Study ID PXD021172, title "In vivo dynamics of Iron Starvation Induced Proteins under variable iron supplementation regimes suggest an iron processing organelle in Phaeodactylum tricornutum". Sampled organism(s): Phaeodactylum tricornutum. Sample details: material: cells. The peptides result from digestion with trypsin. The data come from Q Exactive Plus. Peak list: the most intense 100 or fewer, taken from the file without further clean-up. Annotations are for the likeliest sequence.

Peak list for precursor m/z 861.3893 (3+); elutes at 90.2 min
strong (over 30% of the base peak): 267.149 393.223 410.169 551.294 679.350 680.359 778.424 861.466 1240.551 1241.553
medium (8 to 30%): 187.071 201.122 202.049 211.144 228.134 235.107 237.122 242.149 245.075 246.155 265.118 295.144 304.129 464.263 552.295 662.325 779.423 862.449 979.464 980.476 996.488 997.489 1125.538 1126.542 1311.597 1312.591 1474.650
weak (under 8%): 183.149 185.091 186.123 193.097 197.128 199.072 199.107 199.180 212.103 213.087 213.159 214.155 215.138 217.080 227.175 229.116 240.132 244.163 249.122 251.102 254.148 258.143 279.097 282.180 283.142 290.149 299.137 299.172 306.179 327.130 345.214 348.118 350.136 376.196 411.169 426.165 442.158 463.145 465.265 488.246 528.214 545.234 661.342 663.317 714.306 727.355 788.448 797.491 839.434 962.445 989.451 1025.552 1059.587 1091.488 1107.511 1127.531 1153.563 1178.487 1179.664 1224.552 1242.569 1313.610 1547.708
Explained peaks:
m/z 246.155: y2
m/z 393.223: y3
m/z 464.263: y4
m/z 551.294: y5
m/z 679.350: y6
m/z 778.424: y7
m/z 996.488: y8
m/z 1125.538: y9
m/z 1240.551: y10
m/z 1311.597: y11
m/z 1474.650: y12
m/z 295.144: b2
m/z 410.169: b3
m/z 376.196: y3-NH3
m/z 661.342: y6-H2O
m/z 662.325: y6-NH3
m/z 979.464: y8-NH3
m/z 1107.511: y9-H2O
m/z 989.451: b8-H2O
m/z 267.149: a2
m/z 187.071: internal-AD
m/z 197.128: internal-TL-H2O
m/z 215.138: internal-TL
m/z 217.080: internal-DE-CO
m/z 228.134: internal-VQ
m/z 235.107: internal-YA
m/z 237.122: internal-TY-CO
m/z 245.075: internal-DE
m/z 251.102: internal-DY-CO
m/z 265.118: internal-TY
m/z 279.097: internal-DY
m/z 290.149: internal-AFA
m/z 348.118: internal-EW[+31.9898]
m/z 350.136: internal-YAD
m/z 426.165: internal-FDY
m/z 442.158: internal-DYY
m/z 463.145: internal-DEW[+31.9898]
m/z 411.169: b3 iso1
m/z 465.265: y4 iso1
m/z 552.295: y5 iso1
m/z 680.359: y6 iso1
m/z 779.423: y7 iso1
m/z 997.489: y8 iso1
m/z 1126.542: y9 iso1
m/z 1241.553: y10 iso1
m/z 1312.591: y11 iso1
Rank 1: FFDYYGTLTYADEW[+31.9898]VQSAFAR
Match probability: 0.90
Modifications: dioxidation on W14 | Theoretical neutral mass: 2581.1438 Da | Precursor mass error: +0.9 ppm | Explained intensity: 69% | Bond coverage: 13 of 20 | Species: Phaeodactylum tricornutum | Measured neutral mass: 2581.146 Da | Stretches of unproven order: Y4-T9, A20-R21